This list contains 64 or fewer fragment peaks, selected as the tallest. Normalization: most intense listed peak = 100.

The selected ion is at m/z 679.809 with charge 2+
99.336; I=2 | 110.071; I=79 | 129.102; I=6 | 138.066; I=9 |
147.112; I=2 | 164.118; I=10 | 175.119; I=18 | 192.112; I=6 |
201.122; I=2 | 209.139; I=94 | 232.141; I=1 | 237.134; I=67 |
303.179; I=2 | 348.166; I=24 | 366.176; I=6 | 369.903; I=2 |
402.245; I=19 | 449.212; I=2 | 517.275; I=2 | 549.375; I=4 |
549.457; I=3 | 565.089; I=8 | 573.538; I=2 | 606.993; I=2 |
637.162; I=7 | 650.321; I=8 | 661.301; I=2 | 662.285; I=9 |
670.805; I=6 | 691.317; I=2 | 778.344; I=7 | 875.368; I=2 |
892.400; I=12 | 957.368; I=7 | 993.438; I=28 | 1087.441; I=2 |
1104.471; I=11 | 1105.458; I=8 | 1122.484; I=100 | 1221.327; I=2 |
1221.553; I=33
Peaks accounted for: 175.119: y1 +R; 303.179: y2 +Q; 402.245: y3 +V; 517.275: y4 +D; 691.317: y5 +C[+71.0371]; 778.344: y6 +S; 892.400: y7 +N; 993.438: y8 +T; 1122.484: y9 +E; 1221.553: y10 +V; 237.134: b2 +HV; 366.176: b3 +E; 957.368: b8; 875.368: y7-NH3; 1104.471: y9-H2O; 1105.458: y9-NH3; 348.166: b3-H2O; 449.212: b4-H2O; 209.139: a2; 670.805: p-H2O++; 110.071: imm. H
Candidate: HVETNSC[+71.0371]DVQR
How sure: 90%
Modifications: propionamide on C7; Molecular formula: C53H87N19O21S; Calculated mass: 1357.6045 Da; Explained intensity: 86%; Backbone bonds with an ion: 10 of 10; From protein: Villin-1 (Vil1, Q62468); Location: 128-138; Observed mass: 1357.603 Da; Residues whose order the peaks leave open: none

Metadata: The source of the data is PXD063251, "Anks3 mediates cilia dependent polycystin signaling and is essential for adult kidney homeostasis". The analysed material came from Mus musculus. Recorded for this sample: strain: Pkd1 flox/flox; Pax8rtTA; TetOCre; material: primary kidney cell culture; extract: anti-Anks3 immunoprecipitate, 75 kDa gel band. Proteins were digested with trypsin. Mass spectrometer used: Q Exactive Plus.